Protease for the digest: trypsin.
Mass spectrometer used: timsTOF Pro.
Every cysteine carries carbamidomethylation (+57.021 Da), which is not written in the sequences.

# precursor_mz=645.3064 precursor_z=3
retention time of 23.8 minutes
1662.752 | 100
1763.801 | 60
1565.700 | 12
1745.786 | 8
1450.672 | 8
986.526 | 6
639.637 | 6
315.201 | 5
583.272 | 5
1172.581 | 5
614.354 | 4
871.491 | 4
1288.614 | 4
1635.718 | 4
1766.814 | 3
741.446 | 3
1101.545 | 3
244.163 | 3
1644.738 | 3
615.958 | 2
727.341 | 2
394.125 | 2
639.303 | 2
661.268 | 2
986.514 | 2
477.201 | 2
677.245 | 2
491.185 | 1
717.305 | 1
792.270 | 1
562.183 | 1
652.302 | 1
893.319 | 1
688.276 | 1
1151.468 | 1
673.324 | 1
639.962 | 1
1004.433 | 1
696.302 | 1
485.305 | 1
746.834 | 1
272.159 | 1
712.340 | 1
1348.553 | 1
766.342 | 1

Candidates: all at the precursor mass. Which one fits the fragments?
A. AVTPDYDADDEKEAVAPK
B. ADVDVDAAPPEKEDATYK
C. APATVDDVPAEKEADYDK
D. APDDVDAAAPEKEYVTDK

AVTPDYDADDEKEAVAPK, option A. Compare the matched b and y ions: 13 for A, 0 for B, 1 for C and 0 for D.

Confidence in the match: 99%
Interpreted peaks: y(2) 244.163 | b(3) 272.159 | y(3) 315.201 | int(DYD) 394.125 | int(TPDY) 477.201 | y(5) 485.305 | y(6) 614.354 | prec-H2O+++ 639.303 | prec-NH3+++ 639.637 | int(PDYDAD) 677.245 | y(8) 871.491 | y(9) 986.514 | y(10) 1101.545 | y(11) 1172.581 | y(13) 1450.672 | y(14) 1565.700 | y(15)-H2O 1644.738 | y(15) 1662.752 | y(16)-H2O 1745.786 | y(16) 1763.801